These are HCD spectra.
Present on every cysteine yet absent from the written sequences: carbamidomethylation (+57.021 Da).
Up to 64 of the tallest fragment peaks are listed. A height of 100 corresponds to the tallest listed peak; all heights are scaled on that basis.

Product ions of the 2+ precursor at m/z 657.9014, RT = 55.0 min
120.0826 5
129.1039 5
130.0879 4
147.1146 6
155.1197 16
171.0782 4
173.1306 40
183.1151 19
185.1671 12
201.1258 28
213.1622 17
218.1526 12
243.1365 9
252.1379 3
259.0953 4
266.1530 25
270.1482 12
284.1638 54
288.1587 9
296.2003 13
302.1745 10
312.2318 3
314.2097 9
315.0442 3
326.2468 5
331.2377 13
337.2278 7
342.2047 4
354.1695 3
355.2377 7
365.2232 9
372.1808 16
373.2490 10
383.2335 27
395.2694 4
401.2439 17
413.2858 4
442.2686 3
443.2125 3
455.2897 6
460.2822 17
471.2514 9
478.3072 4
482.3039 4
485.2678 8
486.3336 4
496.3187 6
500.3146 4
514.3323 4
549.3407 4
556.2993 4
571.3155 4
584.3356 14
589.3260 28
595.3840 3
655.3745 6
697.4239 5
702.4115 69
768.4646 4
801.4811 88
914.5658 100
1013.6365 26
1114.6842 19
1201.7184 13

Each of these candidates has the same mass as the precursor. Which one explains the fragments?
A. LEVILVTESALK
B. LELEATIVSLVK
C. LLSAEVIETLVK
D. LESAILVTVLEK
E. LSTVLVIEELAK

It is E, LSTVLVIEELAK. Count of matched b and y ions: 6 for A, 5 for B, 3 for C, 3 for D and 15 for E.

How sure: firm, 99%
Ions assigned: y1-H2O 129.10; y1-NH3 130.09; y1 147.11; a2 173.13; b2-H2O 183.12; internal VL-CO 185.17; b2 201.13; internal VL 213.16; y2 218.15; internal IE 243.14; internal EE 259.10; internal STV-H2O 270.15; b3-H2O 284.16; internal STV 288.16; b3 302.17; internal VLV 312.23; y3-NH3 314.21; internal LVI 326.25; y3 331.24; internal VIE 342.20; internal IEE-H2O 354.17; internal IEE 372.18; a4 373.25; b4-H2O 383.23; b4 401.24; y4-H2O 442.27; internal LVIE 455.29; y4 460.28; internal VIEE 471.25; internal IEEL 485.27; a5 486.33; b5-H2O 496.32; b5 514.33; y5-H2O 571.32; y5 589.33; b6-H2O 595.38; y6 702.41; y7 801.48; y8 914.57; y9 1013.64; y10 1114.68; y11 1201.72